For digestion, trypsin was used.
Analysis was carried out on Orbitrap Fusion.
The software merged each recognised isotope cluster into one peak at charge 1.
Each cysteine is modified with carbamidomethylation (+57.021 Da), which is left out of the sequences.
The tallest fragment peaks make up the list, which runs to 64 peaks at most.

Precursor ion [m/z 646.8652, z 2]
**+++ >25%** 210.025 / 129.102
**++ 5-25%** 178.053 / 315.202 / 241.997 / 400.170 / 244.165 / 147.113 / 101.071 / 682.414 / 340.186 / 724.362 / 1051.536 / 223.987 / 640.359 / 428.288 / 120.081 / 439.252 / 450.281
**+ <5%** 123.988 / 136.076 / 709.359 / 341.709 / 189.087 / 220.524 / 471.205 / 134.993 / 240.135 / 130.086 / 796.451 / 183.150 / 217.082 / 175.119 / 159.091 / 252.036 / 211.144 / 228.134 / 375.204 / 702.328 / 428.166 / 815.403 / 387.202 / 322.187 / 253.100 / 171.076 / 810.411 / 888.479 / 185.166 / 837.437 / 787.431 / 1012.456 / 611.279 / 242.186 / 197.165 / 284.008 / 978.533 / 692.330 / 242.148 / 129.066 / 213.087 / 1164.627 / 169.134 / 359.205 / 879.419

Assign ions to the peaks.
147.113 is y1 +K, 315.202 is y3 +PA, 428.288 is y4 +L, 640.359 is y6 +PD, 787.431 is y7 +F, 888.479 is y8 +T, 1051.536 is y9 +Y, 1164.627 is y10 +L, 242.186 is b2 +KL, 978.533 is b8, 129.102 is y1-H2O, 130.086 is y1-NH3, 120.081 is F immonium, 136.076 is Y immonium

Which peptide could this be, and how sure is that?
KLYTFPDLPAK
Conf.: confident, 99%
Runners-up: n/a